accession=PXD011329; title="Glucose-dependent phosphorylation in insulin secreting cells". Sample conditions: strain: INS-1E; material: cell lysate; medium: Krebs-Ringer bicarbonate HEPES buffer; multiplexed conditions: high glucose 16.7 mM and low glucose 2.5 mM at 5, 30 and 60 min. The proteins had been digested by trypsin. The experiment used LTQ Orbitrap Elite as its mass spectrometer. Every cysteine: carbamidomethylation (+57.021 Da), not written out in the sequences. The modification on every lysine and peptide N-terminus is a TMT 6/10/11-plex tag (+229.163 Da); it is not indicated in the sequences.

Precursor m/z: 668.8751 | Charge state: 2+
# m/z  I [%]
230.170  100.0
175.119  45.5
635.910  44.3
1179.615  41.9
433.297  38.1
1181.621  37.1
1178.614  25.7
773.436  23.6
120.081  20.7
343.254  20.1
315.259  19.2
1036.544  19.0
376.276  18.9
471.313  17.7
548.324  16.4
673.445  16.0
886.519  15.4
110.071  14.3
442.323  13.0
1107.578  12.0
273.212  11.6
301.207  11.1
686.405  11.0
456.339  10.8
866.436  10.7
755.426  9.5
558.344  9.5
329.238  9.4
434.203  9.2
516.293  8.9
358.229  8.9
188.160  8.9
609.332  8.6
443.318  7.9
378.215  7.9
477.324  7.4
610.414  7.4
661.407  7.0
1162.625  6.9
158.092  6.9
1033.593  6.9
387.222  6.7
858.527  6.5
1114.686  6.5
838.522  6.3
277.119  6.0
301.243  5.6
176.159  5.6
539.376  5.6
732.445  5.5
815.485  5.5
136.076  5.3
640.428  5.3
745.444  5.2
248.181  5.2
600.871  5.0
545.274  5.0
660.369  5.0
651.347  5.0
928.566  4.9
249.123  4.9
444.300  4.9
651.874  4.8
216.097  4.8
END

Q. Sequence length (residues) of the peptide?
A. 10 residues in total.

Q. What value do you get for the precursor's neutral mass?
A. The calculation (m/z − 1.00728) × 2 returns 1335.736 Da.

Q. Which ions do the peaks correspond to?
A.
y1 +R: 175.119
y5: 651.347
y7 +SQ: 866.436
y9 +GL: 1036.544
b1 +A: 301.207
b2 +G: 358.229
b3 +L: 471.313
b4 +S: 558.344
b5 +Q: 686.405
b6 +S: 773.436
b7 +L: 886.519
b8 +F: 1033.593
b9 +E: 1162.625
y1-NH3: 158.092
y3-NH3: 434.203
b6-H2O: 755.426
a1: 273.212
a3: 443.318
a6: 745.444
a7: 858.527
immonium F: 120.081
tag ion: 230.170

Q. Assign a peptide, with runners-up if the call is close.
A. AGLSQSLFER
Match confidence: 99%
Alternatives: none

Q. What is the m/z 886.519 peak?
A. At m/z 886.519 the ion is b7, which denotes the first 7 residues (AGLSQSL), charge 1+.

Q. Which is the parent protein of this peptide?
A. Regulator of nonsense transcripts 1 (Upf1, A0A0U1RS25), residues 684 to 693.

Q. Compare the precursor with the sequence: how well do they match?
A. We calculate m/z 668.8748, so the error is +0.5 ppm.